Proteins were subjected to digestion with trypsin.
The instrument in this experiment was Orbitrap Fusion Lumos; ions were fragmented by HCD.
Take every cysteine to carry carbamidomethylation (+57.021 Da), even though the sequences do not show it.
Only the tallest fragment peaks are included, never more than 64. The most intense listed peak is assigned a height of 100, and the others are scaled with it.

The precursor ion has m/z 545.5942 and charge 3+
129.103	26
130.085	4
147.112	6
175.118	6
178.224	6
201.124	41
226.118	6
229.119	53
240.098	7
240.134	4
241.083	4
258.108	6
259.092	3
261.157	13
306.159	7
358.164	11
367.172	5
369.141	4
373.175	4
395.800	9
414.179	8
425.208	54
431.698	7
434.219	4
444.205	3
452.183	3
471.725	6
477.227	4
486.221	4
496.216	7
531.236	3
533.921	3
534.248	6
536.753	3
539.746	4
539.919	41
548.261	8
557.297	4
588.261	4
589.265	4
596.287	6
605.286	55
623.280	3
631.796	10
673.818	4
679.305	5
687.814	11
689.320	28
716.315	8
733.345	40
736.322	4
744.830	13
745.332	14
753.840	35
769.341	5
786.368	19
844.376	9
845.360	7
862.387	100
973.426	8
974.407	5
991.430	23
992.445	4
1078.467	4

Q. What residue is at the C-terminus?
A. Lysine, K.

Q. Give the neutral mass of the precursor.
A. M = (m/z − 1.00728) × 3 = 1633.761 Da.

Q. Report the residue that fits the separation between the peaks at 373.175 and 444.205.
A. The two peaks differ by 71.030; this matches alanine (A), residue mass 71.037.

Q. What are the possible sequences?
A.
1. KEDALNDTRDSENK, confident

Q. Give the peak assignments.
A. y1-H2O 129.10; y1-NH3 130.09; y1 147.11; b2-H2O 240.13; y2 261.16; b3 373.18; y7^2 425.21; b4 444.21; y4 477.23; y9-NH3^2 531.24; y9^2 539.75; parent-NH3^3 539.92; b5 557.30; y10^2 596.29; b11^2 623.28; y11^2 631.80; b12-NH3^2 679.31; b12^2 687.81; y12^2 689.32; b13-NH3^2 736.32; b13^2 744.83; y13-NH3^2 745.33; y13^2 753.84; b7-NH3 769.34; b7 786.37; y9 1078.47
Further peaks fit a co-eluting peptide: VEEQGNQMR, 2+, precursor 545.75. Ions: y1 175.12; b2 229.12; y2 306.16; b3 358.16; y3 434.22; b4 486.22; y4 548.26; y5 605.29; y6 733.35; y7 862.39; y8 991.43